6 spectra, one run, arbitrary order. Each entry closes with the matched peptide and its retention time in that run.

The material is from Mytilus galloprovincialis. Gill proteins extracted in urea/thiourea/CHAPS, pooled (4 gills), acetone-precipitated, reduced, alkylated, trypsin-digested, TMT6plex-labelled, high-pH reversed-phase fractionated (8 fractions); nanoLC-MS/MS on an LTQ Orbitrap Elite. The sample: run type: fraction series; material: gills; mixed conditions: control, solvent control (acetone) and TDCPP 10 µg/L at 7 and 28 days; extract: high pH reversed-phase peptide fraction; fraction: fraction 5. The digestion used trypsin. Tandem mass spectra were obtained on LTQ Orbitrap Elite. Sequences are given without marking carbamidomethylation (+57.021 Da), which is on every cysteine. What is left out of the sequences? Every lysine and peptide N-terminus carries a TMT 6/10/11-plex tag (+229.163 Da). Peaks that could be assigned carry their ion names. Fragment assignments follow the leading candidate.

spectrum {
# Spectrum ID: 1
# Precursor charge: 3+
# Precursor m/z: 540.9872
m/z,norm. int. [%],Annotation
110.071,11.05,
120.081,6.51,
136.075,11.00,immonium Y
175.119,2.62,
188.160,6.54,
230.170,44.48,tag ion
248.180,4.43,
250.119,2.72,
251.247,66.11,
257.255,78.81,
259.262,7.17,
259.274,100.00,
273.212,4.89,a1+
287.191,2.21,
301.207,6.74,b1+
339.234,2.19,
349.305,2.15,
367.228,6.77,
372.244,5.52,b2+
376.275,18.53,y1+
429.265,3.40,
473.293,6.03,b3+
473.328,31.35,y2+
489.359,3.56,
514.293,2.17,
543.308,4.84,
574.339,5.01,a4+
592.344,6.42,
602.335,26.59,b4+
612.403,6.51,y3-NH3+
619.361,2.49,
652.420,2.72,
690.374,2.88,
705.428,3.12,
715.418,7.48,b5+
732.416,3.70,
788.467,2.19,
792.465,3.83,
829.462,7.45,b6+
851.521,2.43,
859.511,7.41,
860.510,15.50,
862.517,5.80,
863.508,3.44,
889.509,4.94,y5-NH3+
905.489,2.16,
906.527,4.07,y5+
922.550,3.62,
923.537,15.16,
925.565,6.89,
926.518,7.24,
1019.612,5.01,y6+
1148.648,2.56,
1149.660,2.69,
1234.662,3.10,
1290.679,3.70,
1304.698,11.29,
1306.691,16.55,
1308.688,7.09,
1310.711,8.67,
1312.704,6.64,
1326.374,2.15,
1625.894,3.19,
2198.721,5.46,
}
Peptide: AATEINYRPK
Chance of being right: 99%
Recorded at 72.1 min

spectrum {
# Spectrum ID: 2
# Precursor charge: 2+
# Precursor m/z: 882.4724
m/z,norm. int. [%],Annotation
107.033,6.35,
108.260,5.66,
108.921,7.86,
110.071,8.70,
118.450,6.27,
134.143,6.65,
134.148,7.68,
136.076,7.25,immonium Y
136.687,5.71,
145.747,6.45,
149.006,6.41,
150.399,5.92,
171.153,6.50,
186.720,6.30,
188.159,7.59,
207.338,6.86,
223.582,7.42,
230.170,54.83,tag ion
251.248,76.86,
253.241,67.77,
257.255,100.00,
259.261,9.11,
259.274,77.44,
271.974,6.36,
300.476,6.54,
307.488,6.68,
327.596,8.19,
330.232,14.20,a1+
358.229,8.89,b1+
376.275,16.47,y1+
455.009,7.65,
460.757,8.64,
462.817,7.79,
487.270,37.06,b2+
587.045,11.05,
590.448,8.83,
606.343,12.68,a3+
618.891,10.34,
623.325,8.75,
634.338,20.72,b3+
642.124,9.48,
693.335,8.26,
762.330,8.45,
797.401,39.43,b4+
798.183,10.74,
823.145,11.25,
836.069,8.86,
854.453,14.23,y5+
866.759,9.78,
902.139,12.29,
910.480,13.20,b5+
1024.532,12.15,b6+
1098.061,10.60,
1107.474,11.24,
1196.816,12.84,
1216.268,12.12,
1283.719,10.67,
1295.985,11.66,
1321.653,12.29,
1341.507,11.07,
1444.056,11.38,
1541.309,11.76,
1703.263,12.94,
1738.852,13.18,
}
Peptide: QEFYLNSYNK
Chance of being right: 99%
Recorded at 121.5 min

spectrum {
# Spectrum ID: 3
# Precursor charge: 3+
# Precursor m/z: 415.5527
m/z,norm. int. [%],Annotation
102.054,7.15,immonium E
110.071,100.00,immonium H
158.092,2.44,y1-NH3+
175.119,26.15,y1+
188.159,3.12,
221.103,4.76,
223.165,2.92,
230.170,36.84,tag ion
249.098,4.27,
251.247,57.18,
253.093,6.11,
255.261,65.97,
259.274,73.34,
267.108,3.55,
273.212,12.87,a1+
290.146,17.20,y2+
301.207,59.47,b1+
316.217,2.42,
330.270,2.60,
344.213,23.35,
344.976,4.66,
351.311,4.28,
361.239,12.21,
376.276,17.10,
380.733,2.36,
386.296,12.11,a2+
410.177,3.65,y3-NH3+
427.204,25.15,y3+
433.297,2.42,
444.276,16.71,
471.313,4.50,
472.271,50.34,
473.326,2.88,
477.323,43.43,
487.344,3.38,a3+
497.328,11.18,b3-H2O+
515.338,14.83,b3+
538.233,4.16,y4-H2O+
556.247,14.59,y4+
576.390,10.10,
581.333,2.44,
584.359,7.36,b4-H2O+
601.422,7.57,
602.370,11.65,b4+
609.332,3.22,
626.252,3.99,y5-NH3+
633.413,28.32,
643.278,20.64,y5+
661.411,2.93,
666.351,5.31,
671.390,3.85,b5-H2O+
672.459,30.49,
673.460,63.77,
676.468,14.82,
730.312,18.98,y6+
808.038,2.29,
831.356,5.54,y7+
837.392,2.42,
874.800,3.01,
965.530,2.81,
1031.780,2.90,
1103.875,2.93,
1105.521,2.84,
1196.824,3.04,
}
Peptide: ALTSSEHDR
Chance of being right: 99%
Another precursor seems to contribute: NQHGVTK [z=3] - y1+ (376.28); b2+ (472.27); y2+ (477.32); y3+ (576.39); b3+ (609.33); y4+ (633.41); b4+ (666.35)
Recorded at 23.6 min

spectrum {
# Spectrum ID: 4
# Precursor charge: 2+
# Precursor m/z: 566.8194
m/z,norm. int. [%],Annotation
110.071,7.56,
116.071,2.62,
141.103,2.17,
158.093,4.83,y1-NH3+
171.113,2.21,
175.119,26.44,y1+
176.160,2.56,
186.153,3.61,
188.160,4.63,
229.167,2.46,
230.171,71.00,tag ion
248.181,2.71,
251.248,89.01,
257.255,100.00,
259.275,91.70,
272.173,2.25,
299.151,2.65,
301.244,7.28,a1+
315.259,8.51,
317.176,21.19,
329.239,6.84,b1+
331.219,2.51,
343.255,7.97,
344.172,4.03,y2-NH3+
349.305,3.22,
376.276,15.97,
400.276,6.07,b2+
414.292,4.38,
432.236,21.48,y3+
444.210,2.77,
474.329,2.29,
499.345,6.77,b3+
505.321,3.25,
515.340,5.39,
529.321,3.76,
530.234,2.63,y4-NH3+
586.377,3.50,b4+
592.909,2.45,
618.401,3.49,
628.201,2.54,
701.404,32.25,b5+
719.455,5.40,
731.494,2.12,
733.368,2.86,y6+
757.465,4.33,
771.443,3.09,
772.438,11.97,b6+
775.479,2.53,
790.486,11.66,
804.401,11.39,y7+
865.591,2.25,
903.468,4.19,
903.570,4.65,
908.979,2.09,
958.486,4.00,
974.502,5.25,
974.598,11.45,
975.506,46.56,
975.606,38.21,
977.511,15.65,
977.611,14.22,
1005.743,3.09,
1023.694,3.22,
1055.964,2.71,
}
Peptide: VAVSDAWR
Chance of being right: 99%
Recorded at 99.0 min

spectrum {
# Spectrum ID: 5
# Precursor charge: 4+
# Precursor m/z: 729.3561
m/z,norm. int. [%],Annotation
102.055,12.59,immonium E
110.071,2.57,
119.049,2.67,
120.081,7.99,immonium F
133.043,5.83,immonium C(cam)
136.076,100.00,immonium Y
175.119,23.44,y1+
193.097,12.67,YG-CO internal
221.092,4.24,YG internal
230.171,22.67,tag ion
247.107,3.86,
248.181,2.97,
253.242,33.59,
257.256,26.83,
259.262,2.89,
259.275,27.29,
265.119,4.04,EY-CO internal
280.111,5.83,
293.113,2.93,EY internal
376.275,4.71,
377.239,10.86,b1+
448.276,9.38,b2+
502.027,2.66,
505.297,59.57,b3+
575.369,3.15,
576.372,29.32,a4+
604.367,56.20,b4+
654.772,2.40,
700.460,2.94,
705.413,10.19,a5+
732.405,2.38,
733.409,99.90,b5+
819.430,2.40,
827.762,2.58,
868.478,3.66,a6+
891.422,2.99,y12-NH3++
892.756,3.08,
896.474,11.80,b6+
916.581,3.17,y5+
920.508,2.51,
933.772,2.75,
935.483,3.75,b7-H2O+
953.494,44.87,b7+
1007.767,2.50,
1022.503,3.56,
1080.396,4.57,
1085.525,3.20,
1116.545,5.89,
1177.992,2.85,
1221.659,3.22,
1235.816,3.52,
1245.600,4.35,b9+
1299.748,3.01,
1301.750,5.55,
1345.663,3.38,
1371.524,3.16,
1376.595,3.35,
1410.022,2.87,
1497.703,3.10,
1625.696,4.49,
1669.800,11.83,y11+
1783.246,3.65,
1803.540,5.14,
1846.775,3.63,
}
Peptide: FAGVEYGYECFCGNDLRKDR
Chance of being right: 99%
Recorded at 135.1 min

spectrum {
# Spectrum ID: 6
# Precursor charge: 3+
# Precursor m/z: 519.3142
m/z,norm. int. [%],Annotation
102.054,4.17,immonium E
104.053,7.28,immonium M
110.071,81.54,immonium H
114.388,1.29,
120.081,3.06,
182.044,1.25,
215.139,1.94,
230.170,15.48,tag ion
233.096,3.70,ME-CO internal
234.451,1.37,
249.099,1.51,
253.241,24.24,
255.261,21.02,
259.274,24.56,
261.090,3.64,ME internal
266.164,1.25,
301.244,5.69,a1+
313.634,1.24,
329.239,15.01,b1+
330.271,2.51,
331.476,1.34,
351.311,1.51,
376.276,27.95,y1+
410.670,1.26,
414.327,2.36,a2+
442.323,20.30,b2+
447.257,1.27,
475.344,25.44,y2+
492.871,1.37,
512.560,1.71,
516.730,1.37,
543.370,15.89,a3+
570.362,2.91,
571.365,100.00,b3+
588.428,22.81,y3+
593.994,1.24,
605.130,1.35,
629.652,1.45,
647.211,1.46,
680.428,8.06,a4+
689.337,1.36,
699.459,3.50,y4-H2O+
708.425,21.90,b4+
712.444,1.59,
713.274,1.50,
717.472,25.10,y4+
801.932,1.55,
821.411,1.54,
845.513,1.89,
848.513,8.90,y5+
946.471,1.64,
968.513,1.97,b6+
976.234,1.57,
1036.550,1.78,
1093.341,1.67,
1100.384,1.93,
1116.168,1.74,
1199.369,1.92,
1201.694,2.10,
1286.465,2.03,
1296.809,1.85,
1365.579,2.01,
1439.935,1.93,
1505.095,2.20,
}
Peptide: VLEHMELVK
Chance of being right: 99%
Recorded at 118.9 min